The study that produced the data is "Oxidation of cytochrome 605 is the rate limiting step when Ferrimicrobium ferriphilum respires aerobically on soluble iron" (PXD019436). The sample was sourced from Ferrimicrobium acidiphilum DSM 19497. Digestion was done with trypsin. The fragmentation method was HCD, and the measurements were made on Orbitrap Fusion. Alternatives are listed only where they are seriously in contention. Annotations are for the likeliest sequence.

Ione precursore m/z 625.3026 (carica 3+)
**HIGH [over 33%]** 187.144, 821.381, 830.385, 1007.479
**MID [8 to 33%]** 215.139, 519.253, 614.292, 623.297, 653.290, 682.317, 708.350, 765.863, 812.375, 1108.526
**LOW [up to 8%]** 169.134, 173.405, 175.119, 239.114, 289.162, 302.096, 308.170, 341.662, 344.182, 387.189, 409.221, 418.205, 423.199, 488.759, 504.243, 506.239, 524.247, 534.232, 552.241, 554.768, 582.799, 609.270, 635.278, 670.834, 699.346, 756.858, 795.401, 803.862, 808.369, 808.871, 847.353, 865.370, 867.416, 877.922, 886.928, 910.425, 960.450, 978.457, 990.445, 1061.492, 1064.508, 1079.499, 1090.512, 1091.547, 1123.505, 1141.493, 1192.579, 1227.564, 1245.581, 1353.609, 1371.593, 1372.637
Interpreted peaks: y1 = 175.12 | a2 = 187.14 | b2 = 215.14 | internal-HT = 239.11 | y2 = 289.16 | internal-EDG = 302.10 | internal-GIH = 308.17 | y5 2+ = 341.66 | b3 = 344.18 | internal-GIHT = 409.22 | y3 = 418.21 | internal-DGIH = 423.20 | y8 2+ = 504.24 | y4 = 519.25 | y9 2+ = 554.77 | y10-H2O 2+ = 614.29 | y10 2+ = 623.30 | y11-H2O 2+ = 670.83 | y5 = 682.32 | y12-H2O 2+ = 699.35 | y12 2+ = 708.35 | y13-H2O 2+ = 756.86 | y13 2+ = 765.86 | y6 = 795.40 | y14-H2O 2+ = 821.38 | y14 2+ = 830.39 | b8 = 867.42 | y15-H2O 2+ = 877.92 | y15 2+ = 886.93 | y7 = 910.43 | y8-NH3 = 990.45 | y8 = 1007.48 | b10-H2O = 1061.49 | b10 = 1079.50 | y9-H2O = 1090.51 | y9 = 1108.53 | b11 = 1192.58 | y10 = 1245.58
Best match: TIEDGIHTPDIYTENR (prob. 0.99)
Modifications: none
Matched intensity: 86%
Bonds covered: 14 of 15
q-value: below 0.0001
Stretches of unproven order: G5-I6